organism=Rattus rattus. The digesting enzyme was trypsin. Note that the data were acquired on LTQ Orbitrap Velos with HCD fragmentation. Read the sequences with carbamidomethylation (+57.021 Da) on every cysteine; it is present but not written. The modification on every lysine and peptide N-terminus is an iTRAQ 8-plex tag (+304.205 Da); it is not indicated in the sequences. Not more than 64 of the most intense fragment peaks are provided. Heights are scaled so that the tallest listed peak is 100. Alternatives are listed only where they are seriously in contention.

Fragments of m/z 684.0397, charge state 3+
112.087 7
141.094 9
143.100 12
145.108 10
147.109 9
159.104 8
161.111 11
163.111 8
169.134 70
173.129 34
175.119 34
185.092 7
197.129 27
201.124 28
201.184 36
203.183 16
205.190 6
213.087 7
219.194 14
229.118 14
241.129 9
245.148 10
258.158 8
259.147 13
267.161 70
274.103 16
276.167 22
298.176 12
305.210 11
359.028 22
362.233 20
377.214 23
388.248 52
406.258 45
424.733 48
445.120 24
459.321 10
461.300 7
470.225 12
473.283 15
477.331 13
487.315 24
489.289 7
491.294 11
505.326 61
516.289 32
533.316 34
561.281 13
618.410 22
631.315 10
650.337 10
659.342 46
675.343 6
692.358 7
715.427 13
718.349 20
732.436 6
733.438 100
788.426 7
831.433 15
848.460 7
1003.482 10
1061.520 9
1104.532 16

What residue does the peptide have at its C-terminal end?
Residue: arginine (R).

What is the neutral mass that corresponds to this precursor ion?
Evaluating 3 × (m/z − 1.00728) gives 2049.097 Da.

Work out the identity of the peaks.
| m/z | ion |
|---|---|
| 175.119 | y1 |
| 276.167 | y2 |
| 533.316 | y4 |
| 267.161 | y4++ |
| 848.460 | y7 |
| 424.733 | y7++ |
| 561.281 | y10++ |
| 659.342 | y12++ |
| 406.258 | b1 |
| 505.326 | b2 |
| 618.410 | b3 |
| 733.438 | b4 |
| 258.158 | y2-H2O |
| 516.289 | y4-NH3 |
| 631.315 | y5-NH3 |
| 718.349 | y6-NH3 |
| 831.433 | y7-NH3 |
| 1003.482 | y9-NH3 |
| 1104.532 | y10-NH3 |
| 650.337 | y12-H2O++ |
| 487.315 | b2-H2O |
| 715.427 | b4-H2O |
| 477.331 | a2 |
| 169.134 | int(PV-CO) |
| 173.129 | int(VT-CO) |
| 185.092 | int(DP-CO) |
| 197.129 | int(PV) |
| 201.124 | int(VT) |
| 213.087 | int(DP) |
| 229.118 | int(LD) |
| 274.103 | int(TGD) |
| 298.176 | int(PVT) |
| 470.225 | int(PVTGD) |
| 112.087 | Imm-R-NH3 |
| 305.210 | tag ion |

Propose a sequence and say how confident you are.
{"TVLDPVTGDLSDTRTR": 0.99}